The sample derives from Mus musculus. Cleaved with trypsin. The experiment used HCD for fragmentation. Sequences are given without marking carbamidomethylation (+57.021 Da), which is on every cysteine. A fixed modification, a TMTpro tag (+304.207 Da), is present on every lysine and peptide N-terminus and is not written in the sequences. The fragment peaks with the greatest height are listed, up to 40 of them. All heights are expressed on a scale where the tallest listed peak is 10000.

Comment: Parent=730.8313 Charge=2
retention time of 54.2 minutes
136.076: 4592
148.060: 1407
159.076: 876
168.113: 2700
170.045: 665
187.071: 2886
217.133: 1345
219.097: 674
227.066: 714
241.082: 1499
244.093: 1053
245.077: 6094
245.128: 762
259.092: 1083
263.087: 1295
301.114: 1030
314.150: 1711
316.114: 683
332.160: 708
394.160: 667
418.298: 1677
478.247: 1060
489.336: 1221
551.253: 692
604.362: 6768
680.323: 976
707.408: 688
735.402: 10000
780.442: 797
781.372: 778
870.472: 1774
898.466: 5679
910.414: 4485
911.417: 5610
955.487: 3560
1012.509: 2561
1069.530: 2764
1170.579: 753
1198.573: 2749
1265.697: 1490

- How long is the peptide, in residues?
  11 residues long.

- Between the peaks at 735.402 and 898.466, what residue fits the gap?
  Subtraction gives 163.064, which matches the residue mass of tyrosine (Y) (163.063).

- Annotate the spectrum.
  {"imm Y": 136.076, "int(AD-28)": 159.076, "int(AD)": 187.071, "int(EE-18)": 241.082, "int(GGE)": 244.093, "y2-18": 245.077, "int(EE)": 259.092, "y2": 263.087, "int(GGGE)": 301.114, "int(GEE)": 316.114, "b1": 418.298, "b2": 489.336, "b3": 604.362, "a4": 707.408, "b4": 735.402, "a5": 870.472, "b5": 898.466, "b6": 955.487, "b7": 1012.509, "b8": 1069.530, "a9": 1170.579, "b9": 1198.573}

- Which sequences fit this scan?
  {"LADMYGGGEED": 0.99}

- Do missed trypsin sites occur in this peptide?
  No, none.

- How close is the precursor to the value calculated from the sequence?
  The m/z calculates to 730.8304, so the error is +1.3 ppm.